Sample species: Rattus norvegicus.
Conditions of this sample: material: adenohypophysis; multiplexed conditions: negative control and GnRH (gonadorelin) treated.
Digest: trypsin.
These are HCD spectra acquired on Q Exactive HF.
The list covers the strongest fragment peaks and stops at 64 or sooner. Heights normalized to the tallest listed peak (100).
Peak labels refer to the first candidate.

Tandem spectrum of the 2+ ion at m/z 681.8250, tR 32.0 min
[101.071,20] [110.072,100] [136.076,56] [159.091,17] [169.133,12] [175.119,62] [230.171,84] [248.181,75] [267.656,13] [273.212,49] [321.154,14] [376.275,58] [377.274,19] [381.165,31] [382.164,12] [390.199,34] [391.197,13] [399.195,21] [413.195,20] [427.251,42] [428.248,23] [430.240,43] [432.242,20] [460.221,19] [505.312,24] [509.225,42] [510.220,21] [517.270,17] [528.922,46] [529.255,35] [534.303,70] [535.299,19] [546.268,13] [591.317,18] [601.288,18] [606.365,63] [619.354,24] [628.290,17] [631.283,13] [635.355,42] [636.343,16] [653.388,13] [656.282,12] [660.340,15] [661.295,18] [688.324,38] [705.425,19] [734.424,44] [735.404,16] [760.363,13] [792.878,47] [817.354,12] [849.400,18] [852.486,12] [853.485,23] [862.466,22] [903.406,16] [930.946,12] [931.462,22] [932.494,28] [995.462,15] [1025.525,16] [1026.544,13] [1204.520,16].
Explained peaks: 101.071 -> imm Q | 159.091 -> imm W | 175.119 -> y1 | 460.221 -> b2 | 529.255 -> y4-NH3 | 546.268 -> y4 | 631.283 -> b4 | 817.354 -> b5 | 903.406 -> y7
ID: [TMT6plex]-DDGNWWQGR
How sure: highly likely, 90%
Molecular formula: C57[13C]4H84N17[15N]O18
Monoisotopic mass: 1361.6316 Da
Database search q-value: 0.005
Measured neutral mass: 1361.635 Da